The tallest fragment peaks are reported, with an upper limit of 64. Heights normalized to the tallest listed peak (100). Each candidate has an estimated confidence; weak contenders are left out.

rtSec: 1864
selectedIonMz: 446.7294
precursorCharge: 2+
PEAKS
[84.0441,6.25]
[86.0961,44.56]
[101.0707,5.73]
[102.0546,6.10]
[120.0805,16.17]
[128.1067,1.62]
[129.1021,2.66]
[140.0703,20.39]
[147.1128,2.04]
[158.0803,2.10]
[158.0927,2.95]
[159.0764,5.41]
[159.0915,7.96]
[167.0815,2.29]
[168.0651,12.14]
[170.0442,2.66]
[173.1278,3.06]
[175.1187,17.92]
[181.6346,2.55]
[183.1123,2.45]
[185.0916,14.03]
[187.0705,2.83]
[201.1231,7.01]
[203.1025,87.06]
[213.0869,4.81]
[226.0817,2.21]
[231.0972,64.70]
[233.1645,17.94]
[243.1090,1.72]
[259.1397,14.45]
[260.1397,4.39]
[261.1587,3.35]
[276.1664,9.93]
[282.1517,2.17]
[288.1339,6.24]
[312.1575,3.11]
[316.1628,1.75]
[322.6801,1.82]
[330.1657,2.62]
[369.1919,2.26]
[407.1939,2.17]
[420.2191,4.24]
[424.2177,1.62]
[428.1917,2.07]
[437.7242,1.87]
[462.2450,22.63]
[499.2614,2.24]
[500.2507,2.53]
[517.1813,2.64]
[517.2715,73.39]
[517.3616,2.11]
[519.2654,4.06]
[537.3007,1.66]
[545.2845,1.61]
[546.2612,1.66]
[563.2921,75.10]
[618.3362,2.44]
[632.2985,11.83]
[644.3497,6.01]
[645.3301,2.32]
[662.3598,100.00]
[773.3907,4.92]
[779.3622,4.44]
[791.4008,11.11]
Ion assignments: [(175.1187, "y(1)"), (276.1664, "y(2)"), (462.2450, "y(3)"), (563.2921, "y(4)"), (282.1517, "y(4)^2"), (662.3598, "y(5)"), (791.4008, "y(6)"), (231.0972, "b(2)"), (330.1657, "b(3)"), (158.0927, "y(1)-NH3"), (259.1397, "y(2)-NH3"), (545.2845, "y(4)-H2O"), (546.2612, "y(4)-NH3"), (644.3497, "y(5)-H2O"), (645.3301, "y(5)-NH3"), (322.6801, "y(5)-H2O^2"), (773.3907, "y(6)-H2O"), (213.0869, "b(2)-H2O"), (312.1575, "b(3)-H2O"), (203.1025, "a(2)"), (437.7242, "prec-H2O^2"), (173.1278, "int VT-CO"), (183.1123, "int VT-H2O"), (201.1231, "int VT"), (260.1397, "int TW-CO"), (288.1339, "int TW"), (84.0441, "E-H2O immonium"), (102.0546, "E immonium"), (159.0915, "W immonium")]
Candidate: TEVTWTR [high]
Mods: none
Elemental formula: C39H61N11O13
Explained intensity: 63%
Backbone bonds with an ion: 6 of 6
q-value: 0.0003
Measured neutral mass: 891.444 Da
Residues the ladder does not order: none

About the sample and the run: Sample source (organism): Arabidopsis thaliana. Sample details: genotype: DCS1 overexpression (YFP tag); treatment: immunoprecipitation bait DCS1 (YFP tag). The digest was prepared with trypsin. Recorded with HCD fragmentation (instrument: Orbitrap Fusion).